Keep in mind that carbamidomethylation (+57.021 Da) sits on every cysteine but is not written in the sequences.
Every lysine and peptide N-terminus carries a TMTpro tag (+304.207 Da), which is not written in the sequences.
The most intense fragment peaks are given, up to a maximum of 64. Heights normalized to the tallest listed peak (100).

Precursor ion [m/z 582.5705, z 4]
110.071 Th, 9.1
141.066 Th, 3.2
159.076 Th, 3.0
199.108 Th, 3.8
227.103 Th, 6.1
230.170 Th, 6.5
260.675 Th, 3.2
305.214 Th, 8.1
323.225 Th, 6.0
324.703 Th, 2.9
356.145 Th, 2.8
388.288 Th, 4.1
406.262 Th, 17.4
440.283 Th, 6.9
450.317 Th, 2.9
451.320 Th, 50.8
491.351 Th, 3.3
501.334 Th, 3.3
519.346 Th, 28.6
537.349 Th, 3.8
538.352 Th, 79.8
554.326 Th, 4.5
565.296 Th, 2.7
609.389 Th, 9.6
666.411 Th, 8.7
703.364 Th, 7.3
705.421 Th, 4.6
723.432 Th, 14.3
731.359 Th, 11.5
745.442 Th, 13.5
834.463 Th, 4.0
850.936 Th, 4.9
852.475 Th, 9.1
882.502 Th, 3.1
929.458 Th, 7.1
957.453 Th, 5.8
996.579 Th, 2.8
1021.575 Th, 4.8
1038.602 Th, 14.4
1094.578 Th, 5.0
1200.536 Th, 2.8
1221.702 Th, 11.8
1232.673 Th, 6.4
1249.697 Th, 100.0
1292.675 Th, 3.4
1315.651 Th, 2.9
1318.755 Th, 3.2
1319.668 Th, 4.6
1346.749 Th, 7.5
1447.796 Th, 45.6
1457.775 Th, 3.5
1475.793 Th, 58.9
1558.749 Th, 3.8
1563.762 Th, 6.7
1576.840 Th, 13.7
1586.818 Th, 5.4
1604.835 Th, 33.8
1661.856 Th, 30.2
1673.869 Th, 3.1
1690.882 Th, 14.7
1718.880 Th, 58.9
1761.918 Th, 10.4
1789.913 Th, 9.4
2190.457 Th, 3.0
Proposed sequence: TLPEHRPNPEEGGASK
Reliability: 99%
Other possibilities: none found
Chemical formula: C88[13C]14H165N25[15N]4O32
Calculated monoisotopic mass: 2326.2527 Da
Matched intensity: 89%
Cleavages seen: 13 of 15
Protein match: Glutamate--cysteine ligase catalytic subunit (Gclc, P19468)
Location: 156-171
Specificity: one end was not made by the enzyme
Identified fragments:
110.071  imm H
141.066  AS-H2O internal
159.076  AS internal
199.108  PE-CO internal
227.103  PE internal
260.675  y(2)-H2O++
305.214  whole tag
324.703  y(4)-H2O++
356.145  PEE internal
406.262  b(1)
451.320  y(1)
491.351  a(2)
501.334  b(2)-H2O
519.346  b(2)
538.352  y(2)
609.389  y(3)
666.411  y(4)
705.421  y(5)-H2O
723.432  y(5)
731.359  PEHRPN internal
745.442  b(4)
834.463  y(6)-H2O
850.936  b(13)-H2O++
852.475  y(6)
882.502  b(5)
1021.575  b(6)-NH3
1038.602  b(6)
1221.702  a(8)
1232.673  b(8)-NH3
1249.697  b(8)
1318.755  a(9)
1346.749  b(9)
1447.796  a(10)
1457.775  b(10)-H2O
1475.793  b(10)
1576.840  a(11)
1586.818  b(11)-H2O
1604.835  b(11)
1661.856  b(12)
1690.882  a(13)
1718.880  b(13)
1761.918  a(14)
1789.913  b(14)

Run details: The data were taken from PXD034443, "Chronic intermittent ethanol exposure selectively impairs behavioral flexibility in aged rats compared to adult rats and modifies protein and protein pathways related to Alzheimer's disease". The biological material was derived from Rattus norvegicus. Conditions of this sample: material: hippocampus; time: young adult (8 weeks old at start); tmt mix: ethanol gavage and water gavage rats; fraction: 20. The protease here was trypsin. What were the spectra measured on? Q Exactive HF.